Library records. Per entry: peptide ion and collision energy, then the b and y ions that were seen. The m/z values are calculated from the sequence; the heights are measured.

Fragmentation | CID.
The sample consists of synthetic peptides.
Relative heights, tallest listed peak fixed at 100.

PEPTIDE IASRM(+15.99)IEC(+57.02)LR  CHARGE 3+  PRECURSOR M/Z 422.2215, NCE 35
```
	540.768 ... 100 = y8(2+)
	576.287 ... 37 = y9(2+)
	577.276 ... 31 = y4
	185.128 ... 7 = b2
	448.234 ... 6 = y3
	409.215 ... 4 = b7(2+)
	288.152 ... 2 = b5(2+)
	288.203 ... 2 = y2
	344.694 ... 2 = b6(2+)
	545.773 ... 2 = b9(2+)
	497.252 ... 1 = y7(2+)
	575.297 ... 1 = b5
	175.119 ... 1 = y1
	489.231 ... 1 = b8(2+)
	690.360 ... 1 = y5
	272.160 ... 1 = b3
	688.381 ... 1 = b6
	289.142 ... 1 = y4(2+)
	224.620 ... 1 = y3(2+)
	214.634 ... 1 = b4(2+)
	345.684 ... 1 = y5(2+)
	428.262 ... 1 = b4
	817.424 ... 1 = b7
	837.396 ... 1 = y6
	977.454 ... 1 = b8
```

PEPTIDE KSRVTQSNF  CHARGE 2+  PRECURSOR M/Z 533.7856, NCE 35
```
	451.246 ... 100 = b8(2+)
	938.469 ... 34 = y8
	700.410 ... 34 = b6
	787.442 ... 15 = b7
	394.225 ... 11 = b7(2+)
	280.129 ... 11 = y2
	367.161 ... 10 = y3
	372.235 ... 9 = b3
	471.304 ... 8 = b4
	495.220 ... 6 = y4
	572.352 ... 6 = b5
	901.485 ... 5 = b8
	469.738 ... 3 = y8(2+)
	695.336 ... 3 = y6
	851.437 ... 3 = y7
	596.267 ... 2 = y5
	166.086 ... 1 = y1
	426.222 ... 1 = y7(2+)
	216.134 ... 1 = b2
```

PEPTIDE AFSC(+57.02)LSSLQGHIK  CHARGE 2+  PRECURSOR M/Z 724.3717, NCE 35
```
	869.484 ... 100 = y8
	615.319 ... 63 = y11(2+)
	782.452 ... 41 = y7
	982.568 ... 35 = y9
	454.277 ... 24 = y4
	582.336 ... 22 = y5
	695.420 ... 18 = y6
	1301.631 ... 18 = b12
	571.803 ... 16 = y10(2+)
	1229.631 ... 16 = y11
	1188.547 ... 13 = b11
	1142.599 ... 11 = y10
	688.853 ... 10 = y12(2+)
	579.260 ... 7 = b5
	994.466 ... 6 = b9
	666.292 ... 5 = b6
	866.408 ... 5 = b8
	260.197 ... 4 = y2
	397.256 ... 4 = y3
	306.145 ... 3 = b3
	466.175 ... 2 = b4
	1051.488 ... 2 = b10
	491.788 ... 2 = y9(2+)
	219.113 ... 2 = b2
	753.324 ... 2 = b7
	651.319 ... 2 = b12(2+)
	594.777 ... 1 = b11(2+)
	435.246 ... 1 = y8(2+)
	348.214 ... 1 = y6(2+)
	1376.699 ... 1 = y12
```

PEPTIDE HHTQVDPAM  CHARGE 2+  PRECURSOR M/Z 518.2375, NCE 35
```
	443.712 ... 100 = b8(2+)
	718.327 ... 84 = b6
	318.148 ... 57 = y3
	408.193 ... 35 = b7(2+)
	433.175 ... 34 = y4
	603.300 ... 30 = b5
	886.417 ... 20 = b8
	359.667 ... 7 = b6(2+)
	504.231 ... 5 = b4
	275.125 ... 5 = b2
	221.095 ... 4 = y2
	761.350 ... 3 = y7
	815.379 ... 2 = b7
	150.058 ... 2 = y1
	660.302 ... 2 = y6
	532.244 ... 2 = y5
	376.173 ... 2 = b3
	302.154 ... 1 = b5(2+)
	898.409 ... 1 = y8
```

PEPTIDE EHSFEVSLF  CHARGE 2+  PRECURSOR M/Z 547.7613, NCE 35
```
	929.436 ... 100 = b8
	465.222 ... 88 = b8(2+)
	465.271 ... 88 = y4
	729.320 ... 65 = b6
	816.352 ... 34 = b7
	366.202 ... 30 = y3
	166.086 ... 28 = y1
	279.170 ... 18 = y2
	630.252 ... 11 = b5
	408.680 ... 4 = b7(2+)
	501.209 ... 2 = b4
	594.313 ... 2 = y5
	365.164 ... 1 = b6(2+)
	267.109 ... 1 = b2
	828.414 ... 1 = y7
	483.240 ... 1 = y8(2+)
	354.141 ... 1 = b3
	741.382 ... 1 = y6
	965.473 ... 1 = y8
	251.108 ... 1 = b4(2+)
	315.630 ... 1 = b5(2+)
```

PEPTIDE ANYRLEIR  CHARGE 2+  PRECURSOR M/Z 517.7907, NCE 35
```
	747.378 ... 100 = b6
	288.203 ... 63 = y2
	860.462 ... 36 = b7
	530.330 ... 26 = y4
	175.119 ... 24 = y1
	417.246 ... 21 = y3
	505.252 ... 12 = b4
	425.251 ... 12 = y6(2+)
	482.272 ... 7 = y7(2+)
	618.336 ... 6 = b5
	186.087 ... 5 = b2
	349.151 ... 2 = b3
	343.719 ... 2 = y5(2+)
	253.130 ... 2 = b4(2+)
	430.735 ... 2 = b7(2+)
	374.193 ... 1 = b6(2+)
	686.431 ... 1 = y5
	849.494 ... 1 = y6
	309.672 ... 1 = b5(2+)
	265.668 ... 1 = y4(2+)
```

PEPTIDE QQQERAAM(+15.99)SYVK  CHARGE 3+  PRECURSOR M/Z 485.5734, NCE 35
```
	599.798 ... 100 = y10(2+)
	535.769 ... 79 = y9(2+)
	471.247 ... 48 = y8(2+)
	643.312 ... 34 = y5
	496.277 ... 16 = y4
	714.349 ... 14 = y6
	654.804 ... 6 = b11(2+)
	357.678 ... 6 = y6(2+)
	785.386 ... 5 = y7
	663.827 ... 5 = y11(2+)
	246.181 ... 4 = y2
	147.113 ... 3 = y1
	257.124 ... 3 = b2
	322.160 ... 3 = y5(2+)
	393.197 ... 3 = y7(2+)
	409.245 ... 2 = y3
	406.704 ... 1 = b7(2+)
	371.186 ... 1 = b6(2+)
	605.269 ... 1 = b10(2+)
	385.183 ... 1 = b3
	248.642 ... 1 = y4(2+)
	670.327 ... 1 = b5
	514.226 ... 1 = b4
	523.738 ... 1 = b9(2+)
	335.667 ... 1 = b5(2+)
	205.126 ... 1 = y3(2+)
	741.364 ... 1 = b6
	812.401 ... 1 = b7
	1070.530 ... 1 = y9
```

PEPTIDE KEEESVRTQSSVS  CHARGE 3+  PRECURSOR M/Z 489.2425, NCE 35
```
	680.839 ... 100 = b12(2+)
	631.305 ... 13 = b11(2+)
	544.273 ... 3 = b9(2+)
	587.789 ... 2 = b10(2+)
	205.118 ... 1 = y2
	429.719 ... 1 = b7(2+)
	379.182 ... 1 = y4
	608.289 ... 1 = y6
	480.243 ... 1 = b8(2+)
	669.313 ... 1 = y12(2+)
	507.241 ... 1 = y5
	351.669 ... 1 = b6(2+)
	292.150 ... 1 = y3
	387.187 ... 1 = b3
	764.390 ... 1 = y7
	475.749 ... 1 = y9(2+)
	603.262 ... 1 = b5
	702.330 ... 1 = b6
	604.791 ... 1 = y11(2+)
	516.230 ... 1 = b4
	540.270 ... 1 = y10(2+)
	382.698 ... 1 = y7(2+)
	258.145 ... 1 = b2
	959.479 ... 1 = b8
	858.432 ... 1 = b7
	432.233 ... 1 = y8(2+)
```